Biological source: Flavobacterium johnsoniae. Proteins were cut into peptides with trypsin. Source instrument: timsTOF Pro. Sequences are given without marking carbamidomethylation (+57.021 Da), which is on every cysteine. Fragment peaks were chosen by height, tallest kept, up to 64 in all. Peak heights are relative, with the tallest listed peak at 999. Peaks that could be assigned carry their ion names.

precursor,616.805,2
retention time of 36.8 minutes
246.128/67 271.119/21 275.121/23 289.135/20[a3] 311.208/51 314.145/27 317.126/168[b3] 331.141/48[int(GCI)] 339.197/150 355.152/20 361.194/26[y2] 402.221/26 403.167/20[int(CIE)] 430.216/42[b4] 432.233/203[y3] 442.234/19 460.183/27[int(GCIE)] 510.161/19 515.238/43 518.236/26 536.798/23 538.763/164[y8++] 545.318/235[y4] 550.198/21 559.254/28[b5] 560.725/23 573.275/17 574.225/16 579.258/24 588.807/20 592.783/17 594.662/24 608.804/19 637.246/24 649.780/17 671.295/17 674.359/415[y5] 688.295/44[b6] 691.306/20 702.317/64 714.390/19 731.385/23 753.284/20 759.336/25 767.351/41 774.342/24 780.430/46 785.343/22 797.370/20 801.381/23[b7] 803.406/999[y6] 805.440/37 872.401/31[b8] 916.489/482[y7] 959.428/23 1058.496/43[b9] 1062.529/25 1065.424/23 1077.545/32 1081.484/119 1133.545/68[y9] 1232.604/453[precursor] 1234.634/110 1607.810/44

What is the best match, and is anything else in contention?
VGCIEEIAWR
Estimated confidence: 99%
Competing matches: n/a

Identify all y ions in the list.
y2, y3, y4, y5, y6, y7, y8 and y9.

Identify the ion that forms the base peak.
Identity of m/z 803.406: y6 - the last 6 residues (EEIAWR), charge 1+.

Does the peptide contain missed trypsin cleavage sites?
None.